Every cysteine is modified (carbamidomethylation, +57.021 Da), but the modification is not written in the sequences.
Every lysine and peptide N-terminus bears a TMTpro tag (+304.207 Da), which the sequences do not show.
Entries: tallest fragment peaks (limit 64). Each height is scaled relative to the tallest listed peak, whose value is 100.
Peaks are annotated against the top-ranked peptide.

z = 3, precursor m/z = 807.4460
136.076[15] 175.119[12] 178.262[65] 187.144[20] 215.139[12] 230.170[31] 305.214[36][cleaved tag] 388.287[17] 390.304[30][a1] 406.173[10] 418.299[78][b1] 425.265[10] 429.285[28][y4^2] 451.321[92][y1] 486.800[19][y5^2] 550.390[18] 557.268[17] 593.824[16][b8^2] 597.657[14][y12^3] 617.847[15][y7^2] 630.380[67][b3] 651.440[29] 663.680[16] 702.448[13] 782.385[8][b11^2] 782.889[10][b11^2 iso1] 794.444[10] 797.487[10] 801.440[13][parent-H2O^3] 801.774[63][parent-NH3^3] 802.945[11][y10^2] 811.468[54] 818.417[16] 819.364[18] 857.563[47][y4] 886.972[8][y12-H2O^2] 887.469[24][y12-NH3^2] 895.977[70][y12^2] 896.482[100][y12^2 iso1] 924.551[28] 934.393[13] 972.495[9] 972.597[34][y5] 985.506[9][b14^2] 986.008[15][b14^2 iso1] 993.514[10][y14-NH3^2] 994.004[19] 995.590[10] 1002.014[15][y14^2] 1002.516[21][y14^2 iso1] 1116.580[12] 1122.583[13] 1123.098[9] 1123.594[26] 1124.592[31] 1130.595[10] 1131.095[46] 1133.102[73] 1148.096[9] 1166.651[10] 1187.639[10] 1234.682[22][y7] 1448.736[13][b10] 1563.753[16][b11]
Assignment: IPDGERVDFDDIHRK, probability 99%
PTMs: only the fixed ones
Monoisotopic mass: 2419.3105 Da
Error: +2.3 ppm
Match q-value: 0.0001
Taxon: Mus musculus
Neutral mass: 2419.316 Da

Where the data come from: The sample is from Mus musculus. Peptides were generated by digestion with trypsin. The measurements used Orbitrap Fusion Lumos as the mass spectrometer and HCD for fragmentation.